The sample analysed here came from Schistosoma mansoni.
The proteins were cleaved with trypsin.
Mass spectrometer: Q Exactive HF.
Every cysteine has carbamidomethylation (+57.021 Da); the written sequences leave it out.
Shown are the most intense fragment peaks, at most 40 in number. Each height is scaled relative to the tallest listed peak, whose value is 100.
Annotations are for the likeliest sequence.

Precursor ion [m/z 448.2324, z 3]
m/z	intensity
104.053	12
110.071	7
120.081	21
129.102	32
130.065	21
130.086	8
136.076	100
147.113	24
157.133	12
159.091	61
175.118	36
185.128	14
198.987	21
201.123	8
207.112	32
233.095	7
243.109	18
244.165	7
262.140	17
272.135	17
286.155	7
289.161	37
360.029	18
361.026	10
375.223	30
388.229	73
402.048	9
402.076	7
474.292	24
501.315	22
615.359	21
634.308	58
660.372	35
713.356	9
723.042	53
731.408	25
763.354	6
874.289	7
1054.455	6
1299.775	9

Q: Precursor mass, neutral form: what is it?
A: Using (m/z − 1.00728) × 3, the mass is 1341.675 Da.

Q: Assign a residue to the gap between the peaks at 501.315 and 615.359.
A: The distance between the peaks is 114.044, which fits the residue mass of asparagine (N), 114.043.

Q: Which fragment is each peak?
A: 175.118 = y1 | 289.161 = y2 | 388.229 = y3 | 501.315 = y4 | 615.359 = y5 | 185.128 = b2 | 272.135 = y2-NH3 | 713.356 = y6-NH3 | 157.133 = a2 | 159.091 = imm W

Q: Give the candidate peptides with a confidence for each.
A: LANQWDNLVNR
ID confidence: very strong

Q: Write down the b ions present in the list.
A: b2.

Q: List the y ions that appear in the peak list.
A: y1, y2, y3, y4 and y5.

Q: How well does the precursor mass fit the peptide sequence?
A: Calculation gives m/z 448.2336, hence an error of -2.7 ppm.